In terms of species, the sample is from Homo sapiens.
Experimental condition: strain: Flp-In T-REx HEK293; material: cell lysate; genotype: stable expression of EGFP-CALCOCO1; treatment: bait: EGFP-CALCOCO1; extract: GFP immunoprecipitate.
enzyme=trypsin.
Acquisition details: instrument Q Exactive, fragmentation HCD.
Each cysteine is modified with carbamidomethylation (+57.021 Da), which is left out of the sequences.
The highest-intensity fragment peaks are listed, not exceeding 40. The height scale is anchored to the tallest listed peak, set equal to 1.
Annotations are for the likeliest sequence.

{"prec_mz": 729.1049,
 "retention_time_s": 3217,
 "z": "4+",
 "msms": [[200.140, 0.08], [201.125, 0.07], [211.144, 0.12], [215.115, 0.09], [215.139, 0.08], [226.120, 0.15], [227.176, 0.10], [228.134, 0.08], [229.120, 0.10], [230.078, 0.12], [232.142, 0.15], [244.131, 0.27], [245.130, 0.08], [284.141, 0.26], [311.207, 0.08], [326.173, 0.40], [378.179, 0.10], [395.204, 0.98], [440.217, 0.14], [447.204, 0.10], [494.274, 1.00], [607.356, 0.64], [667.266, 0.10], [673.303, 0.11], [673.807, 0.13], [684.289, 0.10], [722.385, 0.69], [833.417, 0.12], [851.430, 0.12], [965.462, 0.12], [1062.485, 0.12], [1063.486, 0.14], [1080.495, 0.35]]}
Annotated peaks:
232.14  y2 +GR
395.20  y3 +Y
494.27  y4 +V
607.36  y5 +L
722.39  y6 +D
851.43  y7 +E
965.46  y8 +N
1080.50  y9 +D
244.13  b3 +AAT
215.12  y2-NH3
378.18  y3-NH3
833.42  y7-H2O
1062.49  y9-H2O
1063.49  y9-NH3
226.12  b3-H2O
684.29  b7-H2O
673.30  b12-H2O++
673.81  b12-NH3++
201.13  int. SI
211.14  int. PI
215.14  int. TL
229.12  int. LD
230.08  int. DN
245.13  int. FP
284.14  int. PW
326.17  int. PID
440.22  int. PIDN
447.20  int. PWY
Candidate: AATLDDDKPWYSIFPIDNEDLVYGR [0.90]
Monoisotopic mass: 2912.3869 Da
Precursor mass error: +1.2 ppm
Intensity explained: 94%
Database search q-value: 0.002
Protein's organism: Homo sapiens
Observed mass: 2912.390 Da
Stretches of unproven order: A1-T3, L4-I16, G24-R25